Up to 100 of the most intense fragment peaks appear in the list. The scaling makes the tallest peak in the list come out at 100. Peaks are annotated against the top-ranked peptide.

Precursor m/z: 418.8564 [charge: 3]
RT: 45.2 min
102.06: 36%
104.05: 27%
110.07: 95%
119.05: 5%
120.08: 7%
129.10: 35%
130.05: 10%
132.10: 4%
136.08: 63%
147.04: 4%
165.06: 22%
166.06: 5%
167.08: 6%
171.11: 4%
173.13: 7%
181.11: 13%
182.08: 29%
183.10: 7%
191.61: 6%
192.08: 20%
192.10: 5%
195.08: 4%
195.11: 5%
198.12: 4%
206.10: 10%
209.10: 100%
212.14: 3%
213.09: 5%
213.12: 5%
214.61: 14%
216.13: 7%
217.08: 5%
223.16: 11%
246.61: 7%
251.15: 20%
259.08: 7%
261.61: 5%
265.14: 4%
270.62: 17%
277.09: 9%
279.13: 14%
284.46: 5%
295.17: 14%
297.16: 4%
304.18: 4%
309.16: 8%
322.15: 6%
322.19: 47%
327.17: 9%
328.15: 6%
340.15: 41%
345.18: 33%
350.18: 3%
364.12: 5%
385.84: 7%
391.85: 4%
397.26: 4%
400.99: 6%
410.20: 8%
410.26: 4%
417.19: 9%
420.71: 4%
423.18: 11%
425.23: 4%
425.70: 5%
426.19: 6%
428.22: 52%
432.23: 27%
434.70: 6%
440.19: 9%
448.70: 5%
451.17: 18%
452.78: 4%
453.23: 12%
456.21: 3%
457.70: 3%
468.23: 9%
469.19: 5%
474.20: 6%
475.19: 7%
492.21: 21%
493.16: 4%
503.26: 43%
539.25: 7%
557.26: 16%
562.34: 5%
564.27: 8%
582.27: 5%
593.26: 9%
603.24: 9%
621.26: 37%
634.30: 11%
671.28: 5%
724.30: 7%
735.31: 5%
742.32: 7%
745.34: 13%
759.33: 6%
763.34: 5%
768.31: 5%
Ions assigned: {"imm. H": 110.07, "imm. Y": 136.08, "b4-CH4SO+": 428.22, "internal AHL": 322.19, "y4+": 503.26, "internal MAH": 340.15, "b5+": 621.26, "imm. E": 102.06, "b3+": 345.18, "y1+": 182.08, "imm. M": 104.05, "y3+": 432.23, "b4+": 492.21, "b5-CH4SO+": 557.26, "y2+": 295.17, "y6-H2O+": 745.34, "internal MAHL": 453.23, "y5+": 634.30, "b5-H2O+": 603.24, "b3-H2O+": 327.17, "a5+": 593.26, "b2+": 216.13, "b4++": 246.61, "b4-NH3+": 475.19, "b3-NH3+": 328.15, "b4-H2O+": 474.20, "b7-CH4SO+": 759.33, "y6+": 763.34, "internal SEM[Oxidation]": 364.12, "internal EMAH": 469.19, "internal SEM[Oxidation]E": 493.16, "b2-H2O+": 198.12}
Possible identities:
1. KSEM[Oxidation]EMAHLY | 0.99
Calculated monoisotopic mass: 1253.5420 Da; Share of listed intensity explained: 53%; Bonds covered: 8 of 9; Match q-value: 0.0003; Precursor neutral mass: 1253.547 Da; Order not fixed by the main ion series: K1-S2

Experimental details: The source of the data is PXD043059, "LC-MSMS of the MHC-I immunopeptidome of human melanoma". The sample was taken from Homo sapiens. Experimental condition: extract: MHC class I immunoprecipitated peptides. Enzyme: none (no digestion step). MS used: orbitrap.